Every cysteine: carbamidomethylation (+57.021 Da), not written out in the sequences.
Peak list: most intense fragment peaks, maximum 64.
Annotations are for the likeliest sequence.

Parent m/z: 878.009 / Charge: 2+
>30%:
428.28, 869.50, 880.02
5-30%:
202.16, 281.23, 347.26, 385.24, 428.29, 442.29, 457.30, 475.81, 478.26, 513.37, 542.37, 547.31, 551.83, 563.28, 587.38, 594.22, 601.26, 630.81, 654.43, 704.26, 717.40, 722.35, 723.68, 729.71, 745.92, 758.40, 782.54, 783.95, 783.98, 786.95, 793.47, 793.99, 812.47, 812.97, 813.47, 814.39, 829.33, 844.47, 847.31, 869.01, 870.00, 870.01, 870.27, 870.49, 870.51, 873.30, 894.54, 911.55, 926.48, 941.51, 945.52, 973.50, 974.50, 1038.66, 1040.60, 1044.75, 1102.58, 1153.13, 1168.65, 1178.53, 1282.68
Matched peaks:
ion	m/z
b3-H2O	281.23
b4	428.28
a5	513.37
y9-H2O++	542.37
y5	587.38
b6	654.43
b7	782.54
b13++ or y13-H2O++	783.95
b14++	812.47
y7	844.47
prec-H2O++	869.50
b8-NH3	894.54
b8	911.55
y8	973.50
b10	1168.65
b11	1282.68
Suggested sequence: AVKEILKEQENRKGL (confidence 99%)
Modifications: none; Formula: C76H135N23O24; Calculated monoisotopic mass: 1754.0050 Da; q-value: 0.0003; Protein: Parkinson disease protein 7 (PARK7, Q99497); Location: 87-101; Precursor neutral mass: 1754.003 Da; Cleavage: one end was not made by the enzyme

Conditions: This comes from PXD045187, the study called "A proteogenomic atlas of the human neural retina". The biological source of the sample is Homo sapiens. Experimental condition: material: neural retina; clinical group: healthy (no visual impairment). Cleaved with chymotrypsin. What were the spectra measured on? timsTOF Pro 2. Expect fragment mass errors of up to 0.5 m/z.